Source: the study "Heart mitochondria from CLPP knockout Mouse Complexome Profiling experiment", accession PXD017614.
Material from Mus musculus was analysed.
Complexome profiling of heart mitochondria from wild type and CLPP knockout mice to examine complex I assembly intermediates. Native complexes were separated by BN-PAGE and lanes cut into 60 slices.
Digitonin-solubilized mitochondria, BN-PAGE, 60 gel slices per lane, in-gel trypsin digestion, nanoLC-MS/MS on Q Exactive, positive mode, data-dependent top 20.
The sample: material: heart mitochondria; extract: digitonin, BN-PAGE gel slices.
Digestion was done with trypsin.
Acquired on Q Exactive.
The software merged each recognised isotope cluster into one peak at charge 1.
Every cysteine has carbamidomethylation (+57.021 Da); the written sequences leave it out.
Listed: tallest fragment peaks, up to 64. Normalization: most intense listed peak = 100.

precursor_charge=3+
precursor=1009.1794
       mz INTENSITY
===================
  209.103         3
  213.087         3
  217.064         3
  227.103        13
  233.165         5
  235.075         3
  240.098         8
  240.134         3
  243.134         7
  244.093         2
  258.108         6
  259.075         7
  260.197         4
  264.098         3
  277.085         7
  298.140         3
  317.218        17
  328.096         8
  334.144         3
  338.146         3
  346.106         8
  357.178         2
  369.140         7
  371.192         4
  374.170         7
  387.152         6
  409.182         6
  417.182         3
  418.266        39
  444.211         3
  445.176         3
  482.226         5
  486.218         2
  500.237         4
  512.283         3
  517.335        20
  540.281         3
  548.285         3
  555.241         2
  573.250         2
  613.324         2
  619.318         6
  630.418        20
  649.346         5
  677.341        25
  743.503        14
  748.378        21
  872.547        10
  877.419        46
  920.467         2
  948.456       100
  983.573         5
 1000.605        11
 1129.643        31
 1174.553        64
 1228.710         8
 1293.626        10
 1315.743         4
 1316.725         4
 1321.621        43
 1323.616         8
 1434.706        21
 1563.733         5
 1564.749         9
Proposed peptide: (pyro)-QFAPIHAEAPEFIEM(ox)SVEQEILVTGIK - very high
PTMs: cyclisation to pyroglutamate on the N-terminus and oxidation on M15 | Monoisotopic mass: 3024.5154 Da | Precursor mass error: +0.3 ppm | Cleavages seen: 19 of 26 | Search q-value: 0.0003 | Organism: Mus musculus | Measured neutral mass: 3024.516 Da
Peak annotations: 209.10 = int. HA; 217.06 = int. M(ox)S-H2O; 227.10 = int. PE; 235.08 = int. M(ox)S; 240.10 = int. EQ-H2O; 243.13 = int. IE; 258.11 = int. EQ; 259.08 = int. EM(ox)-H2O; 260.20 = y2; 277.09 = int. EM(ox); 298.14 = int. EAP; 317.22 = y3; 334.14 = int. M(ox)SV; 338.15 = int. HAE; 357.18 = int. VEQ; 369.14 = int. EQE-H2O; 371.19 = int. QEI; 374.17 = int. PEF; 387.15 = int. EQE; 409.18 = int. HAEA; 418.27 = y4; 444.21 = int. SVEQ; 486.22 = int. VEQE; 500.24 = int. EQEI; 512.28 = a5; 517.34 = y5; 540.28 = b5; 548.29 = int. PIHAE; 619.32 = int. PIHAEA; 630.42 = y6; 649.35 = a6; 677.34 = b6; 743.50 = y7; 748.38 = b7; 872.55 = y8; 877.42 = b8; 920.47 = a9; 948.46 = b9; 983.57 = y9-NH3; 1000.61 = y9; 1129.64 = y10; 1174.55 = b11; 1228.71 = y11; 1293.63 = a12; 1315.74 = y12; 1321.62 = b12; 1434.71 = b13